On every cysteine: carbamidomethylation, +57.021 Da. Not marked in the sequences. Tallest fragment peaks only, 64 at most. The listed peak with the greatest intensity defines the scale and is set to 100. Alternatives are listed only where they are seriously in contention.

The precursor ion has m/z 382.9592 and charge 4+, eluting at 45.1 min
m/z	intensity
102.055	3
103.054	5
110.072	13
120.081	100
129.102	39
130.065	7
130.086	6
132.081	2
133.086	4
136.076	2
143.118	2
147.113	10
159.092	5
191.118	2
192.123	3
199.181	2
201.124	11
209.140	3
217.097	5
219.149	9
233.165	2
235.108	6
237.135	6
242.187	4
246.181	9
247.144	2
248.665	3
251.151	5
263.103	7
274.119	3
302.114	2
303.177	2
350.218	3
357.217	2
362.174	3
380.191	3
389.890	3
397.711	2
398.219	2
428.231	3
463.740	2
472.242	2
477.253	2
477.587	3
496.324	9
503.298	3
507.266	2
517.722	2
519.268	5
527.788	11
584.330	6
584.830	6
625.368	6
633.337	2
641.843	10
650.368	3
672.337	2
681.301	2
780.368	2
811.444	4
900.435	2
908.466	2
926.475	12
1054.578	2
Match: VFDLKDWELHVK - high
Calculated mass: 1527.8086 Da
Precursor error: -0.6 ppm
Cleavages seen: 11 of 11
Source protein: RNA-binding protein 20 (RBM20, Q5T481)
Location: 421-432
Neutral mass: 1527.808 Da
Stretches of unproven order: none
What each peak is:
imm(F) 120.081
y_1-H2O+ 129.102
imm(H) 110.072
y_7+ 926.475
y_8++ 527.788
y_1+ 147.113
y_10++ 641.843
a_2+ 219.149
y_4+ 496.324
y_2+ 246.181
int(FD) 263.103
y_5+ 625.368
int(FD-CO) 235.108
y_9++ isotope 584.830
y_1-NH3+ 130.086
y_9++ 584.330
int(HV) 237.135
imm(W) 159.092
int(LH) 251.151
y_6+ 811.444
int(LK) 242.187
int(ELH) 380.191
b_3+ 362.174
int(HV-CO) 209.140
imm(E) 102.055
y_11+++ isotope 477.587
int(DW-CO) 274.119
int(LHV) 350.218
y_9+++ 389.890
y_3++ 192.123
y_4++ 248.665
y_10+++ 428.231
b_2+ 247.144
y_6-NH3++ 397.711
int(DLKD) 472.242
y_11+++ 477.253
y_7-H2O+ 908.466
y_10-NH3++ 633.337
y_7++ 463.740
int(DW) 302.114
y_8+ 1054.578

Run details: The sample was obtained from Homo sapiens. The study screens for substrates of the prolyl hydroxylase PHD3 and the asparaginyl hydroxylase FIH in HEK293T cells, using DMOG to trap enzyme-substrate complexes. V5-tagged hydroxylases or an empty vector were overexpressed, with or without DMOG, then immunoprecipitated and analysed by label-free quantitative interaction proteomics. Experimental condition: strain: HEK293T; medium: DMEM with 10% fetal calf serum and 2 mM glutamine; method: Q Exactive, HCD, label-free. Enzyme: trypsin. Note that fragmentation was by HCD.